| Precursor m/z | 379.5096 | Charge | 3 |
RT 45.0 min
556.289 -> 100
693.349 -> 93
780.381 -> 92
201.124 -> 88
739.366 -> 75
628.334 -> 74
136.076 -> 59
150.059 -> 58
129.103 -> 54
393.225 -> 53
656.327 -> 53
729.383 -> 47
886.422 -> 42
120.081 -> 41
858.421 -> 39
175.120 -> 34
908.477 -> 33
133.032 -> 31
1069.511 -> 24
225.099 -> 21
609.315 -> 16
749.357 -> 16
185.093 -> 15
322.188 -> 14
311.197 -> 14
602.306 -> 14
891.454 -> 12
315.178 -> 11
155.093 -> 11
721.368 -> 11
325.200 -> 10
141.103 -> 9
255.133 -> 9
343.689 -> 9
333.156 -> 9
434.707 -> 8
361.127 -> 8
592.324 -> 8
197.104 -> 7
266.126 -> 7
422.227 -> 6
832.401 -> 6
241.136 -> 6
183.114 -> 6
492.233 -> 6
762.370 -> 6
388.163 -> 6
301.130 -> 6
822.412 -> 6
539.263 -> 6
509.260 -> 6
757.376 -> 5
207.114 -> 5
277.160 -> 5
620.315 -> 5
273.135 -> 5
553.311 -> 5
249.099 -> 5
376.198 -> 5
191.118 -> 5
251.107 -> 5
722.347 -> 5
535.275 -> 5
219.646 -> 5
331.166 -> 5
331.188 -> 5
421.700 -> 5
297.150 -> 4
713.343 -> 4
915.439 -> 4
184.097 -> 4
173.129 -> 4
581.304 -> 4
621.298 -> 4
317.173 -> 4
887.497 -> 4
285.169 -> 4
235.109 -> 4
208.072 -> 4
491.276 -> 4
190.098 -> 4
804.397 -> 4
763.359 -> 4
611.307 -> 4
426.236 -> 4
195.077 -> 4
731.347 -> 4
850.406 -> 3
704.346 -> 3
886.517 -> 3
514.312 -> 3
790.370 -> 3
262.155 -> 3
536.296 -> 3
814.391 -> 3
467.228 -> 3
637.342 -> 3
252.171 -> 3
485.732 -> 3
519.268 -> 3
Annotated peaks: {"120.081": "immonium F", "150.059": "y1", "249.099": "b2-NH3", "251.107": "y2", "255.133": "b4++", "266.126": "b2", "422.227": "b3", "434.707": "b7-H2O++", "492.233": "b4-NH3", "509.260": "b4", "519.268": "internal QRSF", "628.334": "a5", "656.327": "b5", "729.383": "a6", "739.366": "b6-H2O", "757.376": "b6", "858.421": "a7", "886.422": "b7"}
Best match: HQRSFTETM
Match probability: 99%
Modified residues: none
Formula: C47H73N15O16S
Calculated mass: 1135.5080 Da
Share of listed intensity explained: 31%
Backbone bonds with an ion: 7 of 8
Protein: MYG1 exonuclease (MYG1, Q9HB07)
Protein positions: 108-116
Measured neutral mass: 1135.507 Da

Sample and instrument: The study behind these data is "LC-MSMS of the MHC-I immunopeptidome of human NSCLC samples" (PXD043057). Sample organism: Homo sapiens. Recorded for this sample: material: lung tumor tissue; clinical group: non-small cell lung carcinoma; extract: MHC class I immunoprecipitation (W6/32), eluted peptides. Digestion: none; peptides measured without protease treatment. Instrument | orbitrap.